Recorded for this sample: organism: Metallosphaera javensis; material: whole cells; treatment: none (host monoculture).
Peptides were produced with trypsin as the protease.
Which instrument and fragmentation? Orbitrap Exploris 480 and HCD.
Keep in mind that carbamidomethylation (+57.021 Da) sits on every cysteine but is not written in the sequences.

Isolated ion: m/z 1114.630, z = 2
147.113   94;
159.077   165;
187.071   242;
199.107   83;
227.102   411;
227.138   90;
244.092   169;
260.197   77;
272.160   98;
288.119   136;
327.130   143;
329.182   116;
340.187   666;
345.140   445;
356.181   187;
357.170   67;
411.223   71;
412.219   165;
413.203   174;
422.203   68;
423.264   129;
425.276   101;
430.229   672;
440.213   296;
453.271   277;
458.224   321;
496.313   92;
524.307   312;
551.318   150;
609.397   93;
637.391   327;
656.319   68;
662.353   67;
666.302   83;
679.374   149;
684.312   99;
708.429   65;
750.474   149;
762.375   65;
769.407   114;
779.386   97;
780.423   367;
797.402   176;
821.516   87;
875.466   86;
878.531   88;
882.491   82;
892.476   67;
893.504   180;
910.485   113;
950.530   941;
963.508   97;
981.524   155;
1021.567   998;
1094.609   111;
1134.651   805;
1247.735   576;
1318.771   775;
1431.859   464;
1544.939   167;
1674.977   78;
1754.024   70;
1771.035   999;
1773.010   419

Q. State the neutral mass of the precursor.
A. With 1.00728 as the proton mass, (m/z − 1.00728) × 2 = 2227.245 Da.

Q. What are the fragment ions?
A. 147.113 = y1; 260.197 = y2; 423.264 = y3; 551.318 = y4; 679.374 = y5; 780.423 = y6; 893.504 = y7; 950.530 = y8; 1021.567 = y9; 1134.651 = y10; 1247.735 = y11; 1318.771 = y12; 1431.859 = y13; 1544.939 = y14; 1771.035 = y16; 159.077 = b2; 288.119 = b3; 345.140 = b4; 458.224 = b5; 797.402 = b8; 910.485 = b9; 981.524 = b10; 1094.609 = b11; 662.353 = y5-NH3; 327.130 = b4-H2O; 440.213 = b5-H2O; 779.386 = b8-H2O; 892.476 = b9-H2O; 963.508 = b10-H2O; 430.229 = a5; 769.407 = a8; 882.491 = a9; 187.071 = GE internal; 199.107 = PE-CO internal; 227.102 = PE internal; 244.092 = GEG internal; 272.160 = GLT internal; 340.187 = LPE internal; 453.271 = LPEL internal; 524.307 = PELLA internal; 637.391 = PELLAL internal

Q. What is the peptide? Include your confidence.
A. {"TGEGLPELLALLAGLTQQYLK": 0.99}